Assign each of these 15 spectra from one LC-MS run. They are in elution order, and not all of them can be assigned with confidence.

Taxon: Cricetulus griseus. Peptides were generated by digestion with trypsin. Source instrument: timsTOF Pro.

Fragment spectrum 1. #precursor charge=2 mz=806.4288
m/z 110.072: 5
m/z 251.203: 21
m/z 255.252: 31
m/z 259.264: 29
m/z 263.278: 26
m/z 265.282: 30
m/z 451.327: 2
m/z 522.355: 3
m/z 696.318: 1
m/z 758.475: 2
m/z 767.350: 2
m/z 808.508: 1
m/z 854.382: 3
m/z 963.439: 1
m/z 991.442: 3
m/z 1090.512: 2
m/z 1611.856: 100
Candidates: {"[TMTpro]-C[Carbamidomethyl]AC[Carbamidomethyl]ASHVAK[TMTpro]": "90%"}
Calculated mass: 1610.8518 Da
Explained intensity: 47%
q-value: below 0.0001
Labelled peaks: y1 (451.327), y2 (522.355), y4 (758.475), b3 (696.318), b4 (767.350), b5 (854.382), b6 (991.442), b7 (1090.512), precursor (1611.856), Imm-H (110.072)

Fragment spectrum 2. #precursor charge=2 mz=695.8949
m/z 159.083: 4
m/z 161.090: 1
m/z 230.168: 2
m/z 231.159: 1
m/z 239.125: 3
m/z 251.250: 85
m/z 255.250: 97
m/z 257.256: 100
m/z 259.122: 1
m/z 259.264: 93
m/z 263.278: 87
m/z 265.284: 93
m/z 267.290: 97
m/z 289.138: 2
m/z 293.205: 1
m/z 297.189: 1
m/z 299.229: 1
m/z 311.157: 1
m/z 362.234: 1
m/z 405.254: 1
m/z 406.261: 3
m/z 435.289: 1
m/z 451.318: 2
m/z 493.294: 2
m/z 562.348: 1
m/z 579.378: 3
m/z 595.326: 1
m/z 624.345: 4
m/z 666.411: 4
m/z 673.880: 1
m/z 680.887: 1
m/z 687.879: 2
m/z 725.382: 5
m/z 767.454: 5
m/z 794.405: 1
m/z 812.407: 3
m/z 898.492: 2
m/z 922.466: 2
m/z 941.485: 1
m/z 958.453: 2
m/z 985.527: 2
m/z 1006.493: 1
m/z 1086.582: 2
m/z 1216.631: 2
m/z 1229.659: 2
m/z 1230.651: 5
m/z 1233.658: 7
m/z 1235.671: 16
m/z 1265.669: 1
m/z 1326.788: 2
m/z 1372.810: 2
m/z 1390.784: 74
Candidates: {"[TMTpro]-TSMTSQK[TMTpro]": "90%"}
Calculated mass: 1389.7783 Da
Explained intensity: 13%
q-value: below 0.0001
Labelled peaks: y1 (451.318), y2 (579.378), y3 (666.411), y4 (767.454), y5 (898.492), y6 (985.527), b1 (406.261), b2 (493.294), b4 (725.382), b5 (812.407), y2-NH3 (562.348), b5-H2O (794.405), b6-H2O (922.466), precursor (1390.784)

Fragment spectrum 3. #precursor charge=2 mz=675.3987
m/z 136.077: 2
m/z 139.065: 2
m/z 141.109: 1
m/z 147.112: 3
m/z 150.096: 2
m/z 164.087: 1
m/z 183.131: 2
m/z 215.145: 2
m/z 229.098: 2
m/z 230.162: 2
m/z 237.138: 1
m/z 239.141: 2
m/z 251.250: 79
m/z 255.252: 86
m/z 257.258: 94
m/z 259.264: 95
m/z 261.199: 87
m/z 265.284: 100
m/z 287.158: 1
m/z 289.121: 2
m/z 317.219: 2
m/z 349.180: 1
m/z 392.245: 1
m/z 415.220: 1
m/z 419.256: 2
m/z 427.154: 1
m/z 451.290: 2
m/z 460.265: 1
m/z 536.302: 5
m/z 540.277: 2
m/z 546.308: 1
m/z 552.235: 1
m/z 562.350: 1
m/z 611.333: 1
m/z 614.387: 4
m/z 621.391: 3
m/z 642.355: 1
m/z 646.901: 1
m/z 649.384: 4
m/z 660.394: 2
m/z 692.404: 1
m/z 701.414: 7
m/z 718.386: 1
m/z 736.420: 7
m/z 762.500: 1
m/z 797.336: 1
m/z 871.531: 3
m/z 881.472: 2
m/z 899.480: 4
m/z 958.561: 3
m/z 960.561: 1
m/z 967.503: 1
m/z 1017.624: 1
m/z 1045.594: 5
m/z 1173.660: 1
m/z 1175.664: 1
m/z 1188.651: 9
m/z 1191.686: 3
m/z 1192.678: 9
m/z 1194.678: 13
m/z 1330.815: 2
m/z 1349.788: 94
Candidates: {"[TMTpro]-SSGISYK[TMTpro]": "90%"}
Calculated mass: 1348.7848 Da
Explained intensity: 6%
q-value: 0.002
Labelled peaks: y2 (614.387), y3 (701.414), y5 (871.531), y6 (958.561), b1 (392.245), b3 (536.302), b4 (649.384), b5 (736.420), b6 (899.480), b6-H2O (881.472), a2 (451.290), a4 (621.391), Imm-Y (136.077)

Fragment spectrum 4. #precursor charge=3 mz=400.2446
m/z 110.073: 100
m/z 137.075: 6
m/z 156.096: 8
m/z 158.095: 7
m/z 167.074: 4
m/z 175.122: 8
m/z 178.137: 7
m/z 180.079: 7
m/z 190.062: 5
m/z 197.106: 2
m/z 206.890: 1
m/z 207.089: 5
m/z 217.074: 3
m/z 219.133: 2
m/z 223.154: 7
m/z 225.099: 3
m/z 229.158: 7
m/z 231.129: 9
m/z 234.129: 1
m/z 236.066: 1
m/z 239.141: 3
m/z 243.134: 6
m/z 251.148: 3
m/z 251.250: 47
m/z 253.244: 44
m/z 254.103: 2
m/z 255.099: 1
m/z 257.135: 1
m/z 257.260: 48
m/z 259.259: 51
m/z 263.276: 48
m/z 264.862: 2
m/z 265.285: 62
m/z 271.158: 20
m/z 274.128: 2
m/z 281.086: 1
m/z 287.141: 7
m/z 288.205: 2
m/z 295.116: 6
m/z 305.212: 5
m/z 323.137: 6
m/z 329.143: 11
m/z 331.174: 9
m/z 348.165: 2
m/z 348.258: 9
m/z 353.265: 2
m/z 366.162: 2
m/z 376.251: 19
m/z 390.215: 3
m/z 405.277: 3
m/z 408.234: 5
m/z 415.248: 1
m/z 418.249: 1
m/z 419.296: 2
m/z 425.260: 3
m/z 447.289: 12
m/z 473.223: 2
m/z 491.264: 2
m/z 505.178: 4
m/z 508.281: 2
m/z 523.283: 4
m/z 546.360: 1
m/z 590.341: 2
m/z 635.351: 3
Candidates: {"[TMTpro]-AAVLDHLR": "95%"}
Calculated mass: 1197.7154 Da
Explained intensity: 26%
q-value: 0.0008
Labelled peaks: y1 (175.122), y2 (288.205), y3 (425.260), b1 (376.251), b2 (447.289), b3 (546.360), y1-NH3 (158.095), y3-NH3 (408.234), y5-H2O (635.351), a1 (348.258), a2 (419.296), Imm-H (110.073)

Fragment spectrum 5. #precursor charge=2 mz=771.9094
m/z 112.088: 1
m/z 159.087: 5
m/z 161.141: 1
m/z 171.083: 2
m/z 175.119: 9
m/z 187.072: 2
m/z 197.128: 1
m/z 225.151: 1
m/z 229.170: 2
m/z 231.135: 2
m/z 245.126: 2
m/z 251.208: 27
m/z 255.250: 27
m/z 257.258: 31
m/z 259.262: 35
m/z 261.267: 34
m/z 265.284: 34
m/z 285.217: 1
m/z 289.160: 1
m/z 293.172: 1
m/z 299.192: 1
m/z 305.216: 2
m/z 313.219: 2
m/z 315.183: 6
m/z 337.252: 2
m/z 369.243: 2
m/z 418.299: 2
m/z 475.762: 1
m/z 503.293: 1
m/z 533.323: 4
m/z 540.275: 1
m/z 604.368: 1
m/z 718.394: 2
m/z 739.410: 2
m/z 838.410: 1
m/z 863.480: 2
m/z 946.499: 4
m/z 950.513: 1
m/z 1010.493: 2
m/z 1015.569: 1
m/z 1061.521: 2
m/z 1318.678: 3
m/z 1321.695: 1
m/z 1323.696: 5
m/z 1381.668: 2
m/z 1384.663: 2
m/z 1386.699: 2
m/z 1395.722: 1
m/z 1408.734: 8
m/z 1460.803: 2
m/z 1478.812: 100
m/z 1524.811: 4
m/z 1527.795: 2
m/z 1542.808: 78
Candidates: {"[TMTpro]-IDATSASM[Oxidation]LASR": "90%"}
Calculated mass: 1541.8044 Da
Explained intensity: 23%
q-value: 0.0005
Labelled peaks: y1 (175.119), y8 (838.410), y10 (1010.493), b1 (418.299), b2 (533.323), b3 (604.368), b6 (863.480), b7 (950.513), y2-NH3 (245.126), y10-CH4SO (946.499), y11-CH4SO (1061.521), precursor (1542.808), Imm-R-NH3 (112.088), intact tag (305.216)

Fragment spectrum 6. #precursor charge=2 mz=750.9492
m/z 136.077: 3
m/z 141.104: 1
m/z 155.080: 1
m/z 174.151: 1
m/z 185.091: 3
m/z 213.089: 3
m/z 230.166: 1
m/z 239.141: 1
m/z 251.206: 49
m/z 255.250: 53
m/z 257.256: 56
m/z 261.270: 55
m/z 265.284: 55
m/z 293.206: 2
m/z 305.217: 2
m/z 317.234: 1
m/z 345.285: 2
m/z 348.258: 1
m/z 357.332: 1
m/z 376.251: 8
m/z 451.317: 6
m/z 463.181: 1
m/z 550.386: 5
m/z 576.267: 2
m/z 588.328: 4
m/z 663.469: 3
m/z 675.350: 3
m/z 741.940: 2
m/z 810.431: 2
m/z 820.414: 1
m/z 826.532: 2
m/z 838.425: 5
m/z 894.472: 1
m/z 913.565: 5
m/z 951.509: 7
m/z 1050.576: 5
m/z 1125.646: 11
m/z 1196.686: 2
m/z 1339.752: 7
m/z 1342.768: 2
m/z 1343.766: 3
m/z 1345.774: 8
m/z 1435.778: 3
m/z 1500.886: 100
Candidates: {"[TMTpro]-APDSYIVK[TMTpro]": "90%"}
Calculated mass: 1499.8845 Da
Explained intensity: 35%
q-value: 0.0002
Labelled peaks: y1 (451.317), y2 (550.386), y3 (663.469), y4 (826.532), y5 (913.565), y7 (1125.646), b1 (376.251), b3 (588.328), b5 (838.425), b6 (951.509), b7 (1050.576), b5-H2O (820.414), a1 (348.258), a5 (810.431), precursor-H2O(2+) (741.940), precursor (1500.886), Imm-Y (136.077)

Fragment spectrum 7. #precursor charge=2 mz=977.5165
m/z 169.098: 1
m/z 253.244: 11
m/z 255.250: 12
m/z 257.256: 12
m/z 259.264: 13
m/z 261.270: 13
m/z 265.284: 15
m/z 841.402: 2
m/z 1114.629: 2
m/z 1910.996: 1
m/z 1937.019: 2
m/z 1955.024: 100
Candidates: {"[TMTpro]-C[Carbamidomethyl]STSTPAFFAEK[TMTpro]": "60%"}
Labelled peaks: b5 (841.402)

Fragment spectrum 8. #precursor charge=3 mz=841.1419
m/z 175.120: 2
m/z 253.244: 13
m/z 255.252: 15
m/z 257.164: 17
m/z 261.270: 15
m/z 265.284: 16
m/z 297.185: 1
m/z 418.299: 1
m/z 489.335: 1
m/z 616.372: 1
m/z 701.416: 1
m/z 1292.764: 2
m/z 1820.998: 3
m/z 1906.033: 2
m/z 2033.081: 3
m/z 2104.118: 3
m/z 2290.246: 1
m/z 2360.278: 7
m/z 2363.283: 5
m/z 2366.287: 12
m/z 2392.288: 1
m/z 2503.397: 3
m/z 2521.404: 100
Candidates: {"[TMTpro]-IAPDLTAQDK[TMTpro]EDIASVAR": "90%"}
Calculated mass: 2520.4045 Da
Explained intensity: 54%
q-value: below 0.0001
Labelled peaks: y1 (175.120), y6 (616.372), y9 (1292.764), y14 (1820.998), y16 (2033.081), y17 (2104.118), b1 (418.299), b2 (489.335), b4 (701.416), b12 (1906.033), precursor (2521.404)

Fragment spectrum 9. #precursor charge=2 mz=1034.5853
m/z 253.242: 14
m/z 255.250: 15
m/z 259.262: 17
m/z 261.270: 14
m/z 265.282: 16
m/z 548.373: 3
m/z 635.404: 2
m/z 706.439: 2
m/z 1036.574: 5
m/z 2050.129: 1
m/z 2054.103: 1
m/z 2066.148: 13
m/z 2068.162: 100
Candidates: {"[TMTpro]-ISMADVDLNVASPK[TMTpro]": "60%"}
Labelled peaks: y2 (548.373), y3 (635.404), y4 (706.439), precursor (2068.162)

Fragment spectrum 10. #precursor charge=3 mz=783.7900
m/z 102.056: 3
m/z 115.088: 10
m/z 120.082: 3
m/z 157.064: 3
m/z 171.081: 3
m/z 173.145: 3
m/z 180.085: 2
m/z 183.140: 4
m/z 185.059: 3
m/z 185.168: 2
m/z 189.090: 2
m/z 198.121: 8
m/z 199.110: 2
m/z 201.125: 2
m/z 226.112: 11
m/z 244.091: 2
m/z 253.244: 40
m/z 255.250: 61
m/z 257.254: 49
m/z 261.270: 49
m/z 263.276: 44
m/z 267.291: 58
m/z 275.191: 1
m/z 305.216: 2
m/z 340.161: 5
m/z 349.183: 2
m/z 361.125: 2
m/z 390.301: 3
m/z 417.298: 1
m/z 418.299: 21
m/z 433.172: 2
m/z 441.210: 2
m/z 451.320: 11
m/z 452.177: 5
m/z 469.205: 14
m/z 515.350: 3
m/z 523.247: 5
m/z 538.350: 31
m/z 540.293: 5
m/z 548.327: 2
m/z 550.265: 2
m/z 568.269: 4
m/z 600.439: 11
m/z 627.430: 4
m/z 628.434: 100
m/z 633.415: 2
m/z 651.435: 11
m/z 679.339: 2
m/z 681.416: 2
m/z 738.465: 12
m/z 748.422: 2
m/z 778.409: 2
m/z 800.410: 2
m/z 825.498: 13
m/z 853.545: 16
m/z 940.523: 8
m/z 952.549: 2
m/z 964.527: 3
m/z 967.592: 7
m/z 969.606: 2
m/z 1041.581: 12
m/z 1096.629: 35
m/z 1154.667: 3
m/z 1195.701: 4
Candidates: {"[TMTpro]-LPLPQNEVITDSSLSK[TMTpro]": "99%"}
Calculated mass: 2348.3448 Da
Explained intensity: 45%
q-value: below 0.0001
Labelled peaks: y1 (451.320), y2 (538.350), y3 (651.435), y4 (738.465), y5 (825.498), y6 (940.523), y7 (1041.581), y8 (1154.667), b1 (418.299), b2 (515.350), b3 (628.434), b5 (853.545), b6 (967.592), b7 (1096.629), b8 (1195.701), y3-H2O (633.415), a1 (390.301), a3 (600.439), int SL (201.125), int NE (244.091), int PQN (340.161), int PQNE (469.205), int PQNEV (568.269), int PLPQNE (679.339), Imm-E (102.056), intact tag (305.216)

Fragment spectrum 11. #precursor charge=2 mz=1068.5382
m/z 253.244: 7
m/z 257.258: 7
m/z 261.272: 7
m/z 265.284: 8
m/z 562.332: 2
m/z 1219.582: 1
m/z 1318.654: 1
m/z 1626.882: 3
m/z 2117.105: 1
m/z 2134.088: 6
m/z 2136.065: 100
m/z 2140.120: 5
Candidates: {"[TMTpro]-WAPLEAFSPSPDSSGQR": "60%"}
Labelled peaks: b2 (562.332), precursor (2136.065)

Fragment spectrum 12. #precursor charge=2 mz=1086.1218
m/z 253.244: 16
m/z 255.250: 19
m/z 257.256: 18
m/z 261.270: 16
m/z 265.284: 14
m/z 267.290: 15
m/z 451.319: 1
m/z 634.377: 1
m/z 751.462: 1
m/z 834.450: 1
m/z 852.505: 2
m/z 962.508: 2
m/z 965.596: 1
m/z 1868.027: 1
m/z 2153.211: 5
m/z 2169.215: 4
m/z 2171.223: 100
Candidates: {"[TMTpro]-SLEEAQLMLTSNVK[TMTpro]": "90%"}
Calculated mass: 2170.2165 Da
Explained intensity: 50%
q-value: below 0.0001
Labelled peaks: y1 (451.319), y4 (751.462), y5 (852.505), y6 (965.596), b3 (634.377), b5 (834.450), b6 (962.508), precursor (2171.223)

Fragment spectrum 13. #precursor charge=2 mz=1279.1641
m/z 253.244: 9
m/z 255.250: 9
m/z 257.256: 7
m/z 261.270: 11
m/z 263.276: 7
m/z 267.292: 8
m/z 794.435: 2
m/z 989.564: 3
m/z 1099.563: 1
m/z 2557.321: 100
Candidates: {"[TMTpro]-MASSIFGTPEENPPSWAK[TMTpro]": "60%"}
Labelled peaks: y6 (989.564), b5 (794.435), b8 (1099.563), precursor (2557.321)

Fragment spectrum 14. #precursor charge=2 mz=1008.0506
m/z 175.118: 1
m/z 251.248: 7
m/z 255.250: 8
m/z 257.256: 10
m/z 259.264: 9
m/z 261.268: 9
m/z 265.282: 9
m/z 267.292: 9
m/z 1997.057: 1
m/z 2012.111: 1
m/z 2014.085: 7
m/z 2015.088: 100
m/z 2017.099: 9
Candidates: {"[TMTpro]-TVAEALDVLC[Carbamidomethyl]PNGPVR": "60%"}
Labelled peaks: y1 (175.118), precursor (2015.088)

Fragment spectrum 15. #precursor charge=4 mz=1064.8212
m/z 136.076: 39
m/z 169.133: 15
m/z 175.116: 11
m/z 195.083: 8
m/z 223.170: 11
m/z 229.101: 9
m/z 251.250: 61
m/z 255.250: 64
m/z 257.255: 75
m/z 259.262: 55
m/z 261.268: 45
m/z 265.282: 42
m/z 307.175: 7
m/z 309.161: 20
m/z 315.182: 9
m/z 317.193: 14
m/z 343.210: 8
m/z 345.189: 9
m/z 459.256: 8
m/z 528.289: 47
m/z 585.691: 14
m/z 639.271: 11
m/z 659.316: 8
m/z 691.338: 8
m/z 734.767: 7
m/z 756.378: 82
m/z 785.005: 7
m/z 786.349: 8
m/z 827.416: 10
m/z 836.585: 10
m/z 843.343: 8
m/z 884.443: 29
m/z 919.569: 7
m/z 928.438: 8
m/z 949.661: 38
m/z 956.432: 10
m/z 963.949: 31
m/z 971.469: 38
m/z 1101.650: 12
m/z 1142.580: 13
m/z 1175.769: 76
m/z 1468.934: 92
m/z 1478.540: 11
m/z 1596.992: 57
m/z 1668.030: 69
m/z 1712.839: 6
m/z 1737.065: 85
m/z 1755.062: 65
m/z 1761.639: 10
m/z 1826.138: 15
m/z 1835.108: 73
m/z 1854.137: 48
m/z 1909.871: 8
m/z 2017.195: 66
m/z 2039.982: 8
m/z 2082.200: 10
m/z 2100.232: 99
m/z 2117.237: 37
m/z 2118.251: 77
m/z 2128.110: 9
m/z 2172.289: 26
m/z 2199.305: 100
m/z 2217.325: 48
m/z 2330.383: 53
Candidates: {"[TMTpro]-VK[TMTpro]IPEPPVQASVYTVIPDSQTQEGLSGAPMPGAAGR": "99%"}
Calculated mass: 4255.2808 Da
Explained intensity: 64%
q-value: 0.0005
Labelled peaks: y1 (175.116), y6 (528.289), y8 (756.378), y9 (827.416), y10 (884.443), y11 (971.469), y20(2+) (963.949), y21 (2039.982), b2 (836.585), b3 (949.661), b5 (1175.769), b8 (1468.934), b9 (1596.992), b10 (1668.030), b11 (1755.062), b12 (1854.137), b13 (2017.195), b14 (2118.251), b15 (2217.325), b16 (2330.383), y15-NH3(2+) (691.338), y20-NH3 (1909.871), b11-H2O (1737.065), b14-H2O (2100.232), b15-H2O (2199.305), a12 (1826.138), int PM (229.101), Imm-Y (136.076)